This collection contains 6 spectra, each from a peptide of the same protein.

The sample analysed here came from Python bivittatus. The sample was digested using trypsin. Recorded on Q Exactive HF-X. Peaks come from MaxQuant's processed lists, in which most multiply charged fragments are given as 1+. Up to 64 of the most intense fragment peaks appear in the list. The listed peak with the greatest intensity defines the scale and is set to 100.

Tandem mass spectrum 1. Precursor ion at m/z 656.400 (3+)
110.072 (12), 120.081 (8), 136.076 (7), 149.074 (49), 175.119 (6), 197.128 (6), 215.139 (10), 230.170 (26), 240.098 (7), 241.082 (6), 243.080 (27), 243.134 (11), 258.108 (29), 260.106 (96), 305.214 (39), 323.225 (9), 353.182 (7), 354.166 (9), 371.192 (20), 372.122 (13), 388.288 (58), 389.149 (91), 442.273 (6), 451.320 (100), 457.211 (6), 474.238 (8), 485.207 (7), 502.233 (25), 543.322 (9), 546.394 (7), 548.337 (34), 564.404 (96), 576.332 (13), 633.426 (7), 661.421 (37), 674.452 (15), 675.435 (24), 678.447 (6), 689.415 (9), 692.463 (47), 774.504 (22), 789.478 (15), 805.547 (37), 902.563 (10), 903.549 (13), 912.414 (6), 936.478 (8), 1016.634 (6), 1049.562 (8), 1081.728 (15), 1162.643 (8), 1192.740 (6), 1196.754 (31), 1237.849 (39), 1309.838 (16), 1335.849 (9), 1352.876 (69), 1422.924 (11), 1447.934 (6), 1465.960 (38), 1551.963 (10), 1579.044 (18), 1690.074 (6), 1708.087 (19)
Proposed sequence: MQELIDK[+304.2071]LQLK[+304.2071] (confident, 99%)
Peak labels:
ion	m/z
y_1	451.320
b_2	260.106
y_2	564.404
b_3	389.149
y_6	1352.876
y_3	692.463
y_5	1237.849
tag ion	305.214
y_7	1465.960
internal-IDK[+304.2071]	661.421
y_4	805.547
internal-DK[+304.2071]	548.337
internal-QE	258.108
b_2-NH3	243.080
b_4	502.233
y_3-NH3	675.435
internal-LIDK[+304.2071]	774.504
internal-QEL	371.192
y_9	1708.087
y_8	1579.044
internal-DK[+304.2071]LQ	789.478
y_3-H2O	674.452
b_3-NH3	372.122
internal-EL	243.134
internal-EL-CO	215.139
y_6-NH3	1335.849
a_4	474.238
b_7	1162.643
y_2-H2O	546.394
internal-QE-H2O	240.098
b_4-NH3	485.207
internal-QEL-H2O	353.182
y_9-H2O	1690.074

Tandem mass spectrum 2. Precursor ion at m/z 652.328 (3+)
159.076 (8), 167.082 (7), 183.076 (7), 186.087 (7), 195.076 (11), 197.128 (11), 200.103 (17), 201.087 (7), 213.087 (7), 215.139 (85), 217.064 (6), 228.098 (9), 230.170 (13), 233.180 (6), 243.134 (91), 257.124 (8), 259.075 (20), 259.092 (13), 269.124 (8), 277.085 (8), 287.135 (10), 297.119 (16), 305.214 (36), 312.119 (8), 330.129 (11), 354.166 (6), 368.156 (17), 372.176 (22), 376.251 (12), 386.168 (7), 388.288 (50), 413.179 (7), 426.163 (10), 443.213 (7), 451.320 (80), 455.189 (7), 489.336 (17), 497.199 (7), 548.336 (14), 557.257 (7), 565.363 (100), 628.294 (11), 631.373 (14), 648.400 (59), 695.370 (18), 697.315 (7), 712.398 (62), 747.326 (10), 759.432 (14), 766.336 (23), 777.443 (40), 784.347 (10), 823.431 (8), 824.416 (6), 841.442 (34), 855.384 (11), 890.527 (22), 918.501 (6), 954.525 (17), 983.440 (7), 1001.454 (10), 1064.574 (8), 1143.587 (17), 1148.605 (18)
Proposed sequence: LEEAGGASSAQLEM[+15.9949]NK[+304.2071] (confident, 99%)
Peak labels:
ion	m/z
y_2	565.363
b_2	243.134
a_2	215.139
y_1	451.320
y_3	712.398
y_3-CH4SO	648.400
y_4-CH4SO	777.443
tag ion	305.214
y_4	841.442
y_5-CH4SO	890.527
b_3	372.176
internal-EM[+15.9949]-H2O	259.075
y_3-NH3	695.370
y_5	954.525
internal-AQ	200.103
y_2-NH3	548.336
internal-EE	259.092
b_10-H2O	855.384
b_7	628.294
internal-EEA	330.129
b_9-H2O	784.347
b_11	1001.454
internal-SAQ	287.135
internal-AS	159.076
y_4-H2O	823.431
internal-EM[+15.9949]	277.085
internal-EEA-H2O	312.119
internal-SAQ-H2O	269.124
internal-AGGA	257.124
y_6-H2O	1064.574
b_8-H2O	697.315
internal-EA-H2O	183.076
internal-AGG	186.087
internal-EA	201.087
b_11-H2O	983.440
b_6	557.257
b_4	443.213
y_4-NH3	824.416
b_3-H2O	354.166

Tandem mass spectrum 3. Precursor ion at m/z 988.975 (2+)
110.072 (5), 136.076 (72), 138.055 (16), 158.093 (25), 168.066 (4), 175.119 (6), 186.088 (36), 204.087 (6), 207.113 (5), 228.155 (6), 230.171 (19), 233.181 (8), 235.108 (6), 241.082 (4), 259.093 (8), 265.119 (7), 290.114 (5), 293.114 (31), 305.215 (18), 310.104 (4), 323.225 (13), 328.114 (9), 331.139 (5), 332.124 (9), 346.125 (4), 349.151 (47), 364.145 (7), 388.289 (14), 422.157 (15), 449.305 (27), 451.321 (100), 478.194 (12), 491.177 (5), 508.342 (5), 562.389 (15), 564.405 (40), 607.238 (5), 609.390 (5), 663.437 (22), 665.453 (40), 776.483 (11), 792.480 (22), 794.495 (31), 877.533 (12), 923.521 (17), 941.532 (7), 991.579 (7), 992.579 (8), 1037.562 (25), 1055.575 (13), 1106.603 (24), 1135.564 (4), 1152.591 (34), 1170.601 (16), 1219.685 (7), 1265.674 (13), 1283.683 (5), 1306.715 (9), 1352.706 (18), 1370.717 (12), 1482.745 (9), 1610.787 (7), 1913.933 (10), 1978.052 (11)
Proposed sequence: NAYEESLDNM[+15.9949]ETLK[+304.2071] (confident, 99%)
Peak labels:
ion	m/z
y_1	451.321
imm. Y	136.076
b_3	349.151
y_3	665.453
y_2	564.405
b_2	186.088
y_7-H2O	1152.591
y_4	794.495
internal-YE	293.114
a_2	158.093
y_6-H2O	1037.562
y_7-CH4SO	1106.603
tag ion	305.215
y_9-H2O	1352.706
y_5-H2O	923.521
y_7	1170.601
internal-YEE	422.157
y_6	1055.575
y_8-H2O	1265.674
y_9	1370.717
b_4	478.194
y_5-CH4SO	877.533
y_4-H2O	776.483
y_10-NH3	1482.745
b_3-NH3	332.124
y_9-CH4SO	1306.715
internal-EES-H2O	328.114
internal-EE	259.093
y_6-CH4SO M+1	992.579
y_5	941.532
y_6-CH4SO	991.579
internal-YE-CO	265.119
y_8-CH4SO	1219.685
y_11-H2O	1610.787
internal-AY	235.108
y_8	1283.683
b_3-H2O	331.139
b_5	607.238
internal-AY-CO	207.113
internal-EE-H2O	241.082
internal-EES	346.125

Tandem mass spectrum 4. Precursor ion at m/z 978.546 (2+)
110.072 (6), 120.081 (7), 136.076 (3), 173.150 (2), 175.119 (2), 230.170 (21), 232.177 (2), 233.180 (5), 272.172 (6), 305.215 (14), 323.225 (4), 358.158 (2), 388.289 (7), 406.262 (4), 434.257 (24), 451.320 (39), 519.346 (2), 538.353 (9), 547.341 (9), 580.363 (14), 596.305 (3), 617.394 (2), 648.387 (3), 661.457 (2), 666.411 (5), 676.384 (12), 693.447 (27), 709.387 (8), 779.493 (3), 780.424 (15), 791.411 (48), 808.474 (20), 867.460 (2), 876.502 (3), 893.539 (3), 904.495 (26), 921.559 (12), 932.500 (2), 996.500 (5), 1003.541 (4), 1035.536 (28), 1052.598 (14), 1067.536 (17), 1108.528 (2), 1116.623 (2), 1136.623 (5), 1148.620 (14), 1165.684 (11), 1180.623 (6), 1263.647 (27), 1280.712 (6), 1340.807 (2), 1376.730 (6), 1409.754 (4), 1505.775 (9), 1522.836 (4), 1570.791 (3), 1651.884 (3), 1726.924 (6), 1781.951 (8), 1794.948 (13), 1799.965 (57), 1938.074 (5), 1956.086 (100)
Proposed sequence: [+304.2071]-ELEDIMIDLEK[+304.2071] (confident, 99%)
Peak labels:
ion	m/z
p	1956.086
b_4	791.411
y_1	451.320
b_6	1035.536
b_8	1263.647
y_3	693.447
b_5	904.495
b_1	434.257
y_4	808.474
b_7	1148.620
y_2	580.363
y_6	1052.598
tag ion	305.215
b_3	676.384
y_5	921.559
y_7	1165.684
b_2	547.341
b_10	1505.775
y_8	1280.712
b_9	1376.730
y_10	1522.836
a_1	406.262
y_9	1409.754
a_5	876.502
a_3	648.387
internal-LED	358.158
a_2	519.346

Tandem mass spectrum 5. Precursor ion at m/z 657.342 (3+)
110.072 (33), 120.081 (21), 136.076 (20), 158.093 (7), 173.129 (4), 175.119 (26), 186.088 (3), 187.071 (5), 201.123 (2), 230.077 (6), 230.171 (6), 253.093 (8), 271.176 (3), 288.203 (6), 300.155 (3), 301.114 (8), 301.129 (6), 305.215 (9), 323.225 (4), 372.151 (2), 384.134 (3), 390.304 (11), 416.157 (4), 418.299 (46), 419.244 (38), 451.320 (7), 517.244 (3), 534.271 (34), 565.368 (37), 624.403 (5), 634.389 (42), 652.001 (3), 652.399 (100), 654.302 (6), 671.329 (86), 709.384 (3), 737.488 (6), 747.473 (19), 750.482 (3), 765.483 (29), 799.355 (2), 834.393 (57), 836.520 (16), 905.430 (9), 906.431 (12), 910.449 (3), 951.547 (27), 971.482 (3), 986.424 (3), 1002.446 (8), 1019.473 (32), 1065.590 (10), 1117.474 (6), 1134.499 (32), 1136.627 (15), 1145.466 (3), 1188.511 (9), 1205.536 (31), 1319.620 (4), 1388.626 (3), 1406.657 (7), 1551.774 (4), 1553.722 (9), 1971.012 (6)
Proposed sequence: [+304.2071]-IFSIADNAYHDMLR (confident, 99%)
Peak labels:
ion	m/z
b_3	652.399
y_5	671.329
y_6	834.393
b_1	418.299
b_3-H2O	634.389
y_3	419.244
b_2	565.368
y_4	534.271
imm. H	110.072
y_9	1134.499
y_8	1019.473
y_10	1205.536
b_4	765.483
b_6	951.547
y_1	175.119
imm. F	120.081
imm. Y	136.076
b_4-H2O	747.473
b_5	836.520
b_8	1136.627
a_1	390.304
b_7	1065.590
tag ion	305.215
y_10-NH3	1188.511
y_7	905.430
internal-HD	253.093
internal-ADN	301.114
y_8-NH3	1002.446
y_1-NH3	158.093
internal-YH	301.129
a_4	737.488
y_2	288.203
y_9-NH3	1117.474
y_5-NH3	654.302
internal-DN	230.077
a_3	624.403
internal-AD	187.071
internal-YHD	416.157
b_11	1551.774
internal-SI-CO	173.129
y_4-NH3	517.244
y_12-NH3	1388.626
internal-NA	186.088
internal-HDM	384.134
y_2-NH3	271.176
internal-IAD	300.155
internal-SI	201.123
internal-ADNA	372.151

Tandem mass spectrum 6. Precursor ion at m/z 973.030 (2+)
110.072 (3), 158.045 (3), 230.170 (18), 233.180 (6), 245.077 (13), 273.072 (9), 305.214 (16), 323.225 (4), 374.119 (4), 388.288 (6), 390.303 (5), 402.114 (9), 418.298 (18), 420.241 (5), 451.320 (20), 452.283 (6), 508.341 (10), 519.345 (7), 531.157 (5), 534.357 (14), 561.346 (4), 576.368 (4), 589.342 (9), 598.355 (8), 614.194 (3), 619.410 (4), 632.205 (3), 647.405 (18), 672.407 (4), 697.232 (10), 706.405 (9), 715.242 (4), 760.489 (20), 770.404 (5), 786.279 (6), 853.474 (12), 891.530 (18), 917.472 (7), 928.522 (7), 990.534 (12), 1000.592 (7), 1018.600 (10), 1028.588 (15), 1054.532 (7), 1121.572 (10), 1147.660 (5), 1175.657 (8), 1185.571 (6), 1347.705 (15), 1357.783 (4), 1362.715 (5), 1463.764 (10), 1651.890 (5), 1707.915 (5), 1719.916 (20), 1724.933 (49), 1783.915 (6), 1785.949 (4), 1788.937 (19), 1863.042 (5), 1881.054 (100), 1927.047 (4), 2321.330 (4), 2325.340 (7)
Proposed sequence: [+304.2071]-LTGAIMHFGN[+0.9840]M[+15.9949]K[+304.2071] (confident, 98%)
Peak labels:
ion	m/z
b_5	760.489
y_1	451.320
b_1	418.298
b_4	647.405
b_6	891.530
tag ion	305.214
b_7	1028.588
b_10	1347.705
y_2-CH4SO	534.357
y_6-CH4SO	990.534
y_5-CH4SO	853.474
y_7-CH4SO	1121.572
y_11-CH4SO	1463.764
y_4-CH4SO	706.405
y_2	598.355
b_8	1175.657
y_5	917.472
a_7	1000.592
y_6	1054.532
b_2	519.345
y_7	1185.571
a_8	1147.660
y_4	770.404
a_1	390.303
y_10-CH4SO	1362.715
b_3	576.368
a_4	619.410
imm. H	110.072

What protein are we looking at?
Myosin heavy chain, cardiac muscle isoform isoform X3 (LOC103050634, A0A9F2QWV4).